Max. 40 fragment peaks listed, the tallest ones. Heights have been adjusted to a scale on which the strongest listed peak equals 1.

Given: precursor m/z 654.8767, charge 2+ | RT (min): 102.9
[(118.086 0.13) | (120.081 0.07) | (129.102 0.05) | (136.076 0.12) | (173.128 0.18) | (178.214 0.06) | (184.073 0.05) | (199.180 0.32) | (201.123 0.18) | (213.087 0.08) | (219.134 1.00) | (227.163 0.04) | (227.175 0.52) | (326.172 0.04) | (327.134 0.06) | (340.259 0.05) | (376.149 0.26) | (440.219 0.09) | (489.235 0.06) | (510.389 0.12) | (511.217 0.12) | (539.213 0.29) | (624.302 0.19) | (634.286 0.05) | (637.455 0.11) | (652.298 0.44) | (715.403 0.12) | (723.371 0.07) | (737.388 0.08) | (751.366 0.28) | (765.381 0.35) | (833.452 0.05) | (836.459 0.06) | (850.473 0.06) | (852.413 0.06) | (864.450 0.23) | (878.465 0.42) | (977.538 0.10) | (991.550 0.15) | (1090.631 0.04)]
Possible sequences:
#1 LLLPDYYLVTV	99%
Modifications: none
Calculated monoisotopic mass: 1307.7377 Da
Precursor error: +0.9 ppm
Explained intensity: 69%
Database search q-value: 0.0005
From protein: Staphylococcal nuclease domain-containing protein 1 (SND1, Q7KZF4)
Taxon: Homo sapiens
Observed mass: 1307.739 Da
Residues the ladder does not order: P4-Y6
Peak identities: y1 at 118.086 | y2 at 219.134 | b2 at 227.175 | b3 at 340.259 | b6 at 715.403 | b7 at 878.465 | b8 at 991.550 | y2-H2O at 201.123 | a2 at 199.180 | a7 at 850.473 | internal PD at 213.087 | internal LPD at 326.172 | internal YY at 327.134 | internal PDY at 376.149 | internal YYL at 440.219 | internal LPDY at 489.235 | internal PDYY at 539.213 | internal PDYYL at 652.298 | internal PDYYLV at 751.366 | imm. Y at 136.076

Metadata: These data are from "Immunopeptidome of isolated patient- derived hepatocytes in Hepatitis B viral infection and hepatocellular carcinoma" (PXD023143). Organism of origin: Homo sapiens. Experimental condition: extract: HLA-I bound peptides (immunoprecipitation). Enzyme field: none; sample not digested. For these measurements the instrument was Orbitrap Fusion Lumos and fragmentation was done by HCD.